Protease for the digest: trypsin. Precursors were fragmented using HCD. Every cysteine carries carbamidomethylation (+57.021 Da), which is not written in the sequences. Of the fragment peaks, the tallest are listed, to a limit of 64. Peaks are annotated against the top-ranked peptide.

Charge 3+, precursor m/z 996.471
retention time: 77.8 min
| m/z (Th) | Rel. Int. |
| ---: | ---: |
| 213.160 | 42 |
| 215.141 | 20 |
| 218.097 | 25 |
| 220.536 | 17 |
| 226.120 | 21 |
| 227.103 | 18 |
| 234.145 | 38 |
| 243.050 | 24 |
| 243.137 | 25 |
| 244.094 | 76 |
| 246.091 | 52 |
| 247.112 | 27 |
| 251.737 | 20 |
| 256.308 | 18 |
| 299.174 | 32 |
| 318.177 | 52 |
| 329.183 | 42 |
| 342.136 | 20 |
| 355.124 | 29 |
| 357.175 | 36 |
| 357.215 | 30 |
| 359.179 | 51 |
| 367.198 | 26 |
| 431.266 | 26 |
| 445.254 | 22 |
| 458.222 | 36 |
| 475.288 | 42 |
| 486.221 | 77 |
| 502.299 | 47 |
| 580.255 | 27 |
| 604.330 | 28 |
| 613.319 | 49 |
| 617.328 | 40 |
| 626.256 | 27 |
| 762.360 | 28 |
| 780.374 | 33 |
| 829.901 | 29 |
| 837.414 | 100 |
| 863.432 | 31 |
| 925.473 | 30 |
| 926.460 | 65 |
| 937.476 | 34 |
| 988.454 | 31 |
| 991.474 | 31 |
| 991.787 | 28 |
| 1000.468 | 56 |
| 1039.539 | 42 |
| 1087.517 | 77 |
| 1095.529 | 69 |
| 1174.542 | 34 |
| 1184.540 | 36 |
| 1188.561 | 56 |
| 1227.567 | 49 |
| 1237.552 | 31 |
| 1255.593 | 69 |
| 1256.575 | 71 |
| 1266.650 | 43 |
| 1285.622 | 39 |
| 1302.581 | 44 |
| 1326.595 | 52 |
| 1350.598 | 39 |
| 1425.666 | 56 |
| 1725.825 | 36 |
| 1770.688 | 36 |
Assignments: 318.177 [y3], 431.266 [y4], 502.299 [y5], 617.328 [y6], 780.374 [y7], 837.414 [y8], 1000.468 [y9], 1087.517 [y10], 1188.561 [y11], 1302.581 [y12], 244.094 [b3], 357.175 [b4], 486.221 [b5], 1227.567 [b12], 243.137 [y5-17^2], 329.183 [a4], 299.174 [internal ALN], 613.319 [internal PSSIID]
Assignment: N(deam)AGLEPSSIIDEVTGNSNTSYGYDALNGK (confidence 95%)
Mods: deamidation on N1; Elemental formula: C126H195N33O51; Monoisotopic mass: 2986.3680 Da; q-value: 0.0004; Precursor neutral mass: 2986.391 Da; Order not fixed by the main ion series: N1-G3, P6-E12, V13-S17, N27-K29